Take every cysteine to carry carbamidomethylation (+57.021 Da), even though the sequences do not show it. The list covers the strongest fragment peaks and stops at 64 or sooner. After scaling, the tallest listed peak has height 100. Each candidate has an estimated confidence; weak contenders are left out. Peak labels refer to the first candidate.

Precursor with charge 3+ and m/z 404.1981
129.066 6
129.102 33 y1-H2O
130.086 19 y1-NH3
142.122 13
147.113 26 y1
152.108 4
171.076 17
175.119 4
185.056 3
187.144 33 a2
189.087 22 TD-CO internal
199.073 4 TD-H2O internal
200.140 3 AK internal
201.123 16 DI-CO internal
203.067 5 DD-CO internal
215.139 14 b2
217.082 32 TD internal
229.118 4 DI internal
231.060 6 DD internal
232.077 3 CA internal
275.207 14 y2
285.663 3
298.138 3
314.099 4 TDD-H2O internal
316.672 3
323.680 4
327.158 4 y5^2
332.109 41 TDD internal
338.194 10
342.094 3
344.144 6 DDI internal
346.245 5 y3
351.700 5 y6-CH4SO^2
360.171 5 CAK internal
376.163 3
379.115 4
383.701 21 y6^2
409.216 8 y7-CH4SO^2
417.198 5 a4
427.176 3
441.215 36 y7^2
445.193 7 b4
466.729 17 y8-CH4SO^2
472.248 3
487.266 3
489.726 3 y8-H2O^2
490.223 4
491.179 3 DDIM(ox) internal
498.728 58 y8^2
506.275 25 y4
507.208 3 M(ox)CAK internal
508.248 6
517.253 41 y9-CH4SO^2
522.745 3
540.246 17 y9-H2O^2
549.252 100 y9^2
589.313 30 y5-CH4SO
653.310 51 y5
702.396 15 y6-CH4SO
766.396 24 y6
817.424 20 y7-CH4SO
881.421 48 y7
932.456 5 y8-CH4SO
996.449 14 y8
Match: ITDDIM(ox)CAKK [0.99]
Mods: oxidation on M6 | Error: -0.7 ppm | Bonds covered: 9 of 9 | From protein: Alpha-lactalbumin (LALBA, P00709) | Organism: Homo sapiens | Order not shown by the fragments: none

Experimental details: Sample from Homo sapiens. The peptide ions were fragmented by HCD.